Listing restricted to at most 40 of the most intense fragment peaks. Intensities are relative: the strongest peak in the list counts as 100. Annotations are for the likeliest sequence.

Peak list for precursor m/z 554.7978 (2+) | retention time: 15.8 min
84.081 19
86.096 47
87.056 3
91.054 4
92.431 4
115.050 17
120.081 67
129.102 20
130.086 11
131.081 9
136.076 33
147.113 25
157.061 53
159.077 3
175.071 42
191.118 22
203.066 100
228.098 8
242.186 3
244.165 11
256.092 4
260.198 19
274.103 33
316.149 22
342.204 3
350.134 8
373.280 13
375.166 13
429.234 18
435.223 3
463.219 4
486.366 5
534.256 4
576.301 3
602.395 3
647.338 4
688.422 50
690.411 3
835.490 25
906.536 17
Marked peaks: 147.113 y1, 260.198 y2, 373.280 y3, 486.366 y4, 688.422 y6, 835.490 y7, 906.536 y8, 203.066 b2, 274.103 b3, 129.102 y1-H2O, 130.086 y1-NH3, 242.186 y2-H2O, 256.092 b3-H2O, 175.071 a2, 316.149 SDL internal, 342.204 DLL internal, 350.134 FSD internal, 429.234 SDLL internal, 463.219 FSDL internal, 84.081 K-NH3 immonium, 86.096 L/I immonium, 120.081 F immonium
Proposed peptide: SDAFSDLLIK (toss-up, 50%); else SDAFSDLLLK (toss-up, 50%)
The sequence fits with Ile and with Leu.
Observed mass: 1107.581 Da

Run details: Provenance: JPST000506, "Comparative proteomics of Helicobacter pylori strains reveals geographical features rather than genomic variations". Protein cleavage by trypsin.